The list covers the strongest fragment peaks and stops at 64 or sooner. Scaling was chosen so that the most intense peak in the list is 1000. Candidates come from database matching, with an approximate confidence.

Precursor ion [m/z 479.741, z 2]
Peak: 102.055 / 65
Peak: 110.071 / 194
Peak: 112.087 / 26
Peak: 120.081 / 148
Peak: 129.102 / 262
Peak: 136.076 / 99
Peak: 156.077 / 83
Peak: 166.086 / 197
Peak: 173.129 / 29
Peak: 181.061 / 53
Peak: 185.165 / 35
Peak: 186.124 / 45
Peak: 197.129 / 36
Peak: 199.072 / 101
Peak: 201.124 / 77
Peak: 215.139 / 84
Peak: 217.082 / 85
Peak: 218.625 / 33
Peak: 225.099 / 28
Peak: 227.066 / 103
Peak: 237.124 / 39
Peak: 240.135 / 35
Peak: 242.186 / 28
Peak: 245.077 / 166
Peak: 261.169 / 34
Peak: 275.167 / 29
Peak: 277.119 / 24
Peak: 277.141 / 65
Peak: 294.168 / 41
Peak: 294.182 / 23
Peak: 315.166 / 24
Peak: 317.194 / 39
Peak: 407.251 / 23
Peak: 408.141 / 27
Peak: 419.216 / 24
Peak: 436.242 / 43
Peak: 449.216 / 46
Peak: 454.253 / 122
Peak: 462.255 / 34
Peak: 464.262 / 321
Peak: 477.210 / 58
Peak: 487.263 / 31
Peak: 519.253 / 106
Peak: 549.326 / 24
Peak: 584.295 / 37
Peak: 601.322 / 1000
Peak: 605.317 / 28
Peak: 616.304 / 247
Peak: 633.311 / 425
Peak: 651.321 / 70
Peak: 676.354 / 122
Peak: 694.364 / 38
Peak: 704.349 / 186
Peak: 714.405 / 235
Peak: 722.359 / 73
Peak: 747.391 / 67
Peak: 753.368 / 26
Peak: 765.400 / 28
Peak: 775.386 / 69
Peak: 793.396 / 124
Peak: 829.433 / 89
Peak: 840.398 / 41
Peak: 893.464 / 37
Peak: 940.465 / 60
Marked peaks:
a1	102.06
Imm-H	110.07
Imm-R-NH3	112.09
Imm-F	120.08
y1	166.09
a2	217.08
b2-H2O	227.07
y2	237.12
b2	245.08
int(HR)	294.17
int(IHR)	407.25
int(HRAA)	436.24
y4	464.26
b4-H2O	477.21
y5-NH3	584.30
y5	601.32
b5-H2O	633.31
b5	651.32
a6	694.36
b6-H2O	704.35
y6	714.41
b6	722.36
a7	765.40
b7-H2O	775.39
b7	793.40
y7	829.43
Suggested sequence: EDIHRAAF [99%]
PTMs: none | Formula: C42H63N13O13 | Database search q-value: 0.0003 | Taxon: Caenorhabditis elegans | Residues the ladder does not order: none

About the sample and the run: Sample organism: Caenorhabditis elegans. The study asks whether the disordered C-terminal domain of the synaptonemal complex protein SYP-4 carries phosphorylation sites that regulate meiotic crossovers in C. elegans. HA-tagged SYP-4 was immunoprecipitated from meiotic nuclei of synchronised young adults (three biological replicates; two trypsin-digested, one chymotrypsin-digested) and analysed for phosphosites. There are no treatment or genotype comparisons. Sample details: strain: syp-4::ha(ie29); gfp::cosa-1(meIs8); genotype: HA-tagged SYP-4, GFP-tagged COSA-1; material: meiotic nuclei from germline; time: young adult (48 hours after L1); medium: peptone-enriched nematode growth medium with E. coli OP50; treatment: bait: anti-HA antibody (SYP-4::HA); extract: anti-HA immunoprecipitation, in-gel digestion. Digestion enzyme: chymotrypsin.